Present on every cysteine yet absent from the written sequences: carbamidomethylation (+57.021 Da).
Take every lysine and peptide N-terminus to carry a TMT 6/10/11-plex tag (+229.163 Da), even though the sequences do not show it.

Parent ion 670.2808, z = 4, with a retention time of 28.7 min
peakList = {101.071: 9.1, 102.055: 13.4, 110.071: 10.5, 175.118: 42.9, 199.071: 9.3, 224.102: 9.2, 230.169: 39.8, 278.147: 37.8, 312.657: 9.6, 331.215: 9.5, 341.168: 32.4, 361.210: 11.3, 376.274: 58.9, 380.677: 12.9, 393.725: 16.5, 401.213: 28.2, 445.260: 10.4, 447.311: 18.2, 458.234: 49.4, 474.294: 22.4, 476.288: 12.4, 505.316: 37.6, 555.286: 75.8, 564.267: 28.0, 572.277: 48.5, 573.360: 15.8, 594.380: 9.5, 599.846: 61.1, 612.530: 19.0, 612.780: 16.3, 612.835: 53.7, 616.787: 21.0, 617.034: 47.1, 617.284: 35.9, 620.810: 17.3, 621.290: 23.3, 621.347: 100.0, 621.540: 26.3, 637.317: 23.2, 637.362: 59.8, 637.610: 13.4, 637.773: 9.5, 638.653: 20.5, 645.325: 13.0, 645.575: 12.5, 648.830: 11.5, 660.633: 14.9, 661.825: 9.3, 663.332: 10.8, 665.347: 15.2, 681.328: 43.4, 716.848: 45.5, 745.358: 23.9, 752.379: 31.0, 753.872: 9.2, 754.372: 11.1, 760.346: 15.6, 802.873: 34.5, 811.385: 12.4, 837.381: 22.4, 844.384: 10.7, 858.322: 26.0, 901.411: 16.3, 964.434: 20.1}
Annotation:
y1 +R: 175.118
y3 +PE: 401.213
y4 +G: 458.234
y5 +P: 555.286
y5^2: 278.147
b1 +M: 361.210
b2 +L: 474.294
b3 +V: 573.360
b10^2: 716.848
b11^2 +G: 745.358
b12^2 +D: 802.873
y6-H3PO4^2: 312.657
y7-H3PO4: 681.328
y7-H3PO4^2: 341.168
b13-H3PO4^2: 837.381
b14-H3PO4^2: 901.411
imm(Q): 101.071
imm(E): 102.055
cleaved tag: 230.169
Rank 1: MLVEEDRNTDGDS(ph)QGS(ph)PGPER (99%)
PTMs: phosphorylation on S13 and phosphorylation on S16
Elemental formula: C98[13C]4H167N30[15N]O47P2S
Precursor mass error: +0.4 ppm
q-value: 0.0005
Taxon: Danio rerio
Order not shown by the fragments: E4-D10, S13-S16, P19-E20

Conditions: This one is from Danio rerio. Liver lysis in 8 M urea, trypsin digestion, TMT labelling and pooling, high-pH reverse-phase fractionation into 6 fractions, IMAC phosphopeptide enrichment; nanoLC (EASY-nLC 1000) Q Exactive Plus DDA, HCD. Sample conditions: material: liver; extract: IMAC phosphopeptide enrichment; tmt mix: wild type and elovl6 knockout livers. Proteins were digested with trypsin. Acquisition details: instrument Q Exactive Plus, fragmentation HCD.